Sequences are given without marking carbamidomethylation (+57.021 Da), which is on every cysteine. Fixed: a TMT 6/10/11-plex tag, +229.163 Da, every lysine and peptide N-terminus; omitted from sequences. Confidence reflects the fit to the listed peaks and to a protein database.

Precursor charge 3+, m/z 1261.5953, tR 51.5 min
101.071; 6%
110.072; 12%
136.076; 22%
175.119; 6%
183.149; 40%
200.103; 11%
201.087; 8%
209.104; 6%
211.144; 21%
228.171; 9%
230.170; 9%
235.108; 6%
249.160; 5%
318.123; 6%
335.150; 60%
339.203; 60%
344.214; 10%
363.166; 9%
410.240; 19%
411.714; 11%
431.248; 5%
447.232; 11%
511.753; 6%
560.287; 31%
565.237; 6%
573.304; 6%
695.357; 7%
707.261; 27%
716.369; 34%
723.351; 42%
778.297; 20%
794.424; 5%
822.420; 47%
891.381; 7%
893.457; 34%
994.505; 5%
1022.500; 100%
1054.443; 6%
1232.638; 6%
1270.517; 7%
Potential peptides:
#1 NSEYVAEPIQAYIIPSGDAHQSEYIAPCDCR (high)
Mass error: +2.3 ppm | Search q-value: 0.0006 | From protein: Xaa-Pro aminopeptidase 1 (Xpnpep1, Q6P1B1) | Location: 19-49 | Species: Mus musculus | Measured neutral mass: 3781.764 Da | Order taken from the database: P8-I9, Q10-Q21, S22-E23, P27-D29
Assignments:
- y1, 175.119
- y2, 335.150
- y5, 707.261
- y6, 778.297
- y7, 891.381
- y8, 1054.443
- y10, 1270.517
- b1, 344.214
- b2, 431.248
- b3, 560.287
- b4, 723.351
- b5, 822.420
- b6, 893.457
- b7, 1022.500
- b9, 1232.638
- y2-NH3, 318.123
- a4, 695.357
- a5, 794.424
- a7, 994.505
- int. PI-CO, 183.149
- int. QA, 200.103
- int. AE, 201.087
- int. AH, 209.104
- int. PI, 211.144
- int. AY, 235.108
- int. PIQ, 339.203
- int. QAY, 363.166
- int. PIQA, 410.240
- int. PSGDAH, 565.237
- int. PIQAY, 573.304
- immonium Q, 101.071
- immonium H, 110.072
- immonium Y, 136.076
- whole tag, 230.170

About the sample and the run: Material from Mus musculus was analysed. Experimental condition: strain: C57BL/6 background; material: tibialis anterior muscle; health: mixed: healthy and Duchenne muscular dystrophy models; multiplexed genotypes: wild type, mdx, mdx52 (3 mice each); fraction: IEF fraction 23. The proteins had been digested by trypsin. Mass spectrometer Q Exactive, fragmentation HCD.